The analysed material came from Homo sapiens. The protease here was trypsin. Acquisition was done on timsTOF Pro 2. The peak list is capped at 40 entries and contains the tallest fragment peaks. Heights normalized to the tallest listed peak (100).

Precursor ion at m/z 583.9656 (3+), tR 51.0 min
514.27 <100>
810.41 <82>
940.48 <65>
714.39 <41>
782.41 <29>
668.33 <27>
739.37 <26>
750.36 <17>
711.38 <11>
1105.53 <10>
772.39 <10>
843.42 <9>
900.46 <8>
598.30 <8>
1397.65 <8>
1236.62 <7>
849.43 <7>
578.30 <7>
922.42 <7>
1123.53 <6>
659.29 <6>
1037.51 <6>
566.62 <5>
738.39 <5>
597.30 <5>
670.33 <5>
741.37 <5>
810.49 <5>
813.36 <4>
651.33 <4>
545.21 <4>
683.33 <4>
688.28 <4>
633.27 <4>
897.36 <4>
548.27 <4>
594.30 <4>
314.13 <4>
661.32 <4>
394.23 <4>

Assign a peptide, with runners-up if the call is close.
DRLPDAAAPESLPGQGR
P(correct): 99%

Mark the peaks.
314.13 [internal PES]; 514.27 [y5]; 597.30 [b5]; 668.33 [b6]; 683.33 [y14(2+)]; 711.38 [a7]; 714.39 [y7]; 739.37 [b7]; 782.41 [a8]; 810.41 [b8]; 843.42 [y8]; 940.48 [y9]; 1105.53 [b11-H2O]; 1123.53 [b11]; 1236.62 [b12]

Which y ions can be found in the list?
y5, y7, y8, y9 and y14.